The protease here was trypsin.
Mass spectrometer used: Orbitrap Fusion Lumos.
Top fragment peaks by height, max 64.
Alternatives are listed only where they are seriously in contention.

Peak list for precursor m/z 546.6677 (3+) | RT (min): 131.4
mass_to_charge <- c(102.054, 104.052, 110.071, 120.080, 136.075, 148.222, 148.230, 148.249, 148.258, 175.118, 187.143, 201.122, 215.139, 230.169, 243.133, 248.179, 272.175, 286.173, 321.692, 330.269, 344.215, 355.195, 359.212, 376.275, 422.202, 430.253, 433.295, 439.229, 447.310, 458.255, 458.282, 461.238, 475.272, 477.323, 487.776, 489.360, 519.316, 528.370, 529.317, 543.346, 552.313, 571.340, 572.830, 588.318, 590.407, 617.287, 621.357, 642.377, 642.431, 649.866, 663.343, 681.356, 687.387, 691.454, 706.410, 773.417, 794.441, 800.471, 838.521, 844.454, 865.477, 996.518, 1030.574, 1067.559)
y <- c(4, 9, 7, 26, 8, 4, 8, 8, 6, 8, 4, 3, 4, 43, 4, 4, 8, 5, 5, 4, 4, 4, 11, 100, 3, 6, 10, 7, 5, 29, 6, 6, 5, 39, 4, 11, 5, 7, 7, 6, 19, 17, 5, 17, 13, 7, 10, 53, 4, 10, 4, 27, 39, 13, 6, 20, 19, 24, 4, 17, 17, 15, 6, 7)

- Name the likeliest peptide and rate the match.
  (tmt)-EASAVLFTITK(tmt)
Estimated confidence: 99%
Runners-up: -

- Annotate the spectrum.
  102.054 (immonium E) | 120.080 (immonium F) | 230.169 (tag ion) | 359.212 (b1) | 376.275 (y1) | 430.253 (b2) | 477.323 (y2) | 588.318 (b4) | 590.407 (y3) | 687.387 (b5) | 691.454 (y4) | 800.471 (b6) | 838.521 (y5) | 1030.574 (b8-H2O)
Looks chimeric with: (tmt)-NNIAMALELTYR, 3+, precursor 546.63. Ions: 175.118 (y1) | 439.229 (y3) | 458.255 (b2) | 552.313 (y4) | 571.340 (b3) | 642.377 (b4) | 681.356 (y5) | 773.417 (b5) | 794.441 (y6) | 844.454 (b6) | 865.477 (y7) | 996.518 (y8) | 1067.559 (y9)